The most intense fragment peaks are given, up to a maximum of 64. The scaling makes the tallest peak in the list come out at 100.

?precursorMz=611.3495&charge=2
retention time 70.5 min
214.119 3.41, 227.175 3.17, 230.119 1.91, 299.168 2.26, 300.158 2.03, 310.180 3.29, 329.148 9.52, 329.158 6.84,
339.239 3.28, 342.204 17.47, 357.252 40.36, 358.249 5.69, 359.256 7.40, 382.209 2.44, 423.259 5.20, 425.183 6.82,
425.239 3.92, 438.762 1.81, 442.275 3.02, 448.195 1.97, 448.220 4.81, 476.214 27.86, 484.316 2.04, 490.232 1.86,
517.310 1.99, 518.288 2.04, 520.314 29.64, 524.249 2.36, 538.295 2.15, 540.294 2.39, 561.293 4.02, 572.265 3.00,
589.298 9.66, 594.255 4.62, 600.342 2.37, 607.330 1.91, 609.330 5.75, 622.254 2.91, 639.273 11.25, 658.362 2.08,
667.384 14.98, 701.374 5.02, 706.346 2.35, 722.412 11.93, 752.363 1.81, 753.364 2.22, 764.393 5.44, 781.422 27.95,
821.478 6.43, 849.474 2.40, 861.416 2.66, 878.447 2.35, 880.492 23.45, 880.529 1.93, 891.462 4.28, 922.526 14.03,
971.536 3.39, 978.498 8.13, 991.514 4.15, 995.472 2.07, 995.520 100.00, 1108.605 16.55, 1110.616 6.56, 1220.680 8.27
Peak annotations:
ion	m/z
int. VN	214.119
b2	227.175
int. DVN	329.148
y3-H2O	339.239
b3	342.204
y3	357.252
b4-H2O	423.259
int. NFY	425.183
int. DVNF	476.214
y4	520.314
int. VNFY	524.249
b5-NH3	538.295
y5	667.384
y6-NH3	764.393
y6	781.422
y7	880.492
y8-NH3	978.498
y8	995.520
y9	1108.605
Possible sequences:
  IIDVNFYPLK [almost certain, 99%]
Modifications: none
Formula: C60H92N12O15
Theoretical neutral mass: 1220.6805 Da
Precursor error: +3.2 ppm
Share of listed intensity explained: 65%
Bond coverage: 7 of 9
Precursor neutral mass: 1220.684 Da
Stretches of unproven order: P8-K10

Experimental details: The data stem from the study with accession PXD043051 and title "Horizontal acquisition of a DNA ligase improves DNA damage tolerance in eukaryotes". Source species: Adineta vaga. Sample conditions: material: whole animal soluble protein extract. Proteins were digested with trypsin. The peptides were measured on timsTOF Pro.